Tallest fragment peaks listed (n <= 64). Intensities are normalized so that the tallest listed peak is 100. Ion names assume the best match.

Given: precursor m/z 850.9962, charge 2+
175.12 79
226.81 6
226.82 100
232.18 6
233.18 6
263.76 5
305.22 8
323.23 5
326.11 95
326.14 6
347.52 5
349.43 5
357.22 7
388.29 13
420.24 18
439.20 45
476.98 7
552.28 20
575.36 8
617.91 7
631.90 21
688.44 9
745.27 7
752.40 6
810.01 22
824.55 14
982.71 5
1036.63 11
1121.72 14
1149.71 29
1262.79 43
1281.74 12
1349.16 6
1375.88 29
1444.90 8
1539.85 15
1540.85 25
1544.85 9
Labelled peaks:
175.12  y1+
305.22  whole tag
326.11  y2+
420.24  b1+
439.20  y3+
552.28  y4+
575.36  b5++
631.90  b6++
688.44  b7++
752.40  y6+
824.55  a2+
1036.63  b4+
1121.72  a5+
1149.71  b5+
1262.79  b6+
1281.74  y8+
1375.88  b7+
Peptide call: [TMTpro]-DK[TMTpro]PSLIIC[Trioxidation]R
Confidence in the match: strong
Could also be: none in contention
PTMs: a TMTpro tag on the N-terminus, a TMTpro tag on K2 and trioxidation on C8
Monoisotopic mass: 1699.9788 Da
Precursor error: -0.6 ppm
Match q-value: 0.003
Measured neutral mass: 1699.978 Da
Residues whose order the peaks leave open: K2-P3

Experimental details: Protein cleavage by trypsin. Instrument | Orbitrap Fusion Lumos.